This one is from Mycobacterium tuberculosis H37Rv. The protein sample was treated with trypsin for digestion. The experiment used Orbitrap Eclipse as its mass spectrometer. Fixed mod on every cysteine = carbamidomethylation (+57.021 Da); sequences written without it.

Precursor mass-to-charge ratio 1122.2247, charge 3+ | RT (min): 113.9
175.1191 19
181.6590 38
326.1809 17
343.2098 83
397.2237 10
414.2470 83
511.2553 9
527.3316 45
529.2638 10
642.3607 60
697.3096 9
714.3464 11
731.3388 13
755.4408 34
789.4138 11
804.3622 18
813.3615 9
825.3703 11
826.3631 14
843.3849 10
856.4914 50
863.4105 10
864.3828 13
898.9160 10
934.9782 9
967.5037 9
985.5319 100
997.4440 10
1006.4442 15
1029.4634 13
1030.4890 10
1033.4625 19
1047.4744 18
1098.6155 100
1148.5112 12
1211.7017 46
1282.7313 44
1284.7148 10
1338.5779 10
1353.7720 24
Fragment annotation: y(1) +R (175.1191); y(3) +PA (343.2098); y(4) +A (414.2470); y(5) +I (527.3316); y(6) +D (642.3607); y(7) +L (755.4408); y(8) +T (856.4914); y(9) +E (985.5319); y(10) +I (1098.6155); y(11) +L (1211.7017); y(12) +A (1282.7313); y(13) +A (1353.7720); b(6) (529.2638); b(8) +NA (714.3464); b(9) +E (843.3849); b(11) +GF (1047.4744); b(12) +T (1148.5112); y(3)-17 (326.1809); y(4)-17 (397.2237); b(6)-18 (511.2553); b(8)-17 (697.3096); b(9)-18 (825.3703); b(9)-17 (826.3631); b(11)-18 (1029.4634)
Putative peptide: GIGATENAEGFTTQTM(ox)VADTAALIETLDIAPAR - 99%
Modified residues: oxidation on M16; Calculated monoisotopic mass: 3363.6504 Da; Share of listed intensity explained: 80%; Protein: Putative non-heme bromoperoxidase BpoC (bpoC, P9WNH1); Taxon: Mycobacterium tuberculosis; Stretches of unproven order: G1-E6, N7-A8, G10-F11, T13-T20, P31-A32